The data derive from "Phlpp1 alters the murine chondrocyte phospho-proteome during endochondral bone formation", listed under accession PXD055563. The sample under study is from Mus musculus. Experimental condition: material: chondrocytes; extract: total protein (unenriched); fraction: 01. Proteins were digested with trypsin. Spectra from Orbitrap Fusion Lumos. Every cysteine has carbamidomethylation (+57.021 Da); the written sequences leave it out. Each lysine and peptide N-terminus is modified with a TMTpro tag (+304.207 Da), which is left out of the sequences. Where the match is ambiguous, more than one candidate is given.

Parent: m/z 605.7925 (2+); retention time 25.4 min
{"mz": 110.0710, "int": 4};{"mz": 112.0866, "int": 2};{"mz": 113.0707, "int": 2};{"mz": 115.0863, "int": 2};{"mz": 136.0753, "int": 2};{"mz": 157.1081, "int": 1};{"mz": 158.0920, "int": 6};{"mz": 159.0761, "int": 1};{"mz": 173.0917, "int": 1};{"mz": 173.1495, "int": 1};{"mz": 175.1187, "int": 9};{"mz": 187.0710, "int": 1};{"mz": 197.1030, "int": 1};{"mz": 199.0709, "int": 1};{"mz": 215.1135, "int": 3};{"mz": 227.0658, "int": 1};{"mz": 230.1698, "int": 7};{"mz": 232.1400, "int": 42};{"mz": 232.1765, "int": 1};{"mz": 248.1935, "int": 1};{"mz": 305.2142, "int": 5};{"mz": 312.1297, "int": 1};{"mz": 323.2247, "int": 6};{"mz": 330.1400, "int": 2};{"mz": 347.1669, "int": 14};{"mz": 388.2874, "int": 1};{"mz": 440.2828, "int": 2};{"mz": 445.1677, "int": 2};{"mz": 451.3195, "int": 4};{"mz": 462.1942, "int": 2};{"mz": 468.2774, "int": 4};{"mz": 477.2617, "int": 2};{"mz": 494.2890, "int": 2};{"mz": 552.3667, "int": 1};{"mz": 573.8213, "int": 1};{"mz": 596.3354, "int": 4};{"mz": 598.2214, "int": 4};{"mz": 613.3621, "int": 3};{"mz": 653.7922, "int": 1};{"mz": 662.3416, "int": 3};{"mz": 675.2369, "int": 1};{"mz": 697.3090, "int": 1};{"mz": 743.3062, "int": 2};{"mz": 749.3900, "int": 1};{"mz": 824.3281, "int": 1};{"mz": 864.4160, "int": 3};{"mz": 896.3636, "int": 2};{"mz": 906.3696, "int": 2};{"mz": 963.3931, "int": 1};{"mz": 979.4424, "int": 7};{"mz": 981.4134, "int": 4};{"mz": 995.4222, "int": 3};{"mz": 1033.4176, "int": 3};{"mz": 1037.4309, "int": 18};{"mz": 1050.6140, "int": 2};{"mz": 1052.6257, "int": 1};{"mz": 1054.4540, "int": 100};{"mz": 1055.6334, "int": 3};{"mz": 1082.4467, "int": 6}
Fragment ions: 175.1187 (y1 +R) | 232.1400 (y2 +G) | 347.1669 (y3 +D) | 462.1942 (y4 +D) | 743.3062 (y6 +QH(+15.99)) | 468.2774 (b1 +Y) | 596.3354 (b2 +Q) | 749.3900 (b3 +H(+15.99)) | 864.4160 (b4 +D) | 979.4424 (b5 +D) | 157.1081 (y1-H2O) | 158.0920 (y1-NH3) | 215.1135 (y2-NH3) | 330.1400 (y3-NH3) | 445.1677 (y4-NH3) | 598.2214 (y5-NH3) | 440.2828 (a1) | 110.0710 (imm H) | 112.0866 (imm R-NH3) | 136.0753 (imm Y) | 305.2142 (tag ion)
Candidate: YQH(+15.99)DDGR
Posterior probability: 90%
Modifications: oxidation on H3
Error: +0.4 ppm
From protein: Glia maturation factor beta (Gmfb, Q9CQI3)
Protein positions: 75-81
Organism: Mus musculus
Observed mass: 1209.570 Da
Order not shown by the fragments: none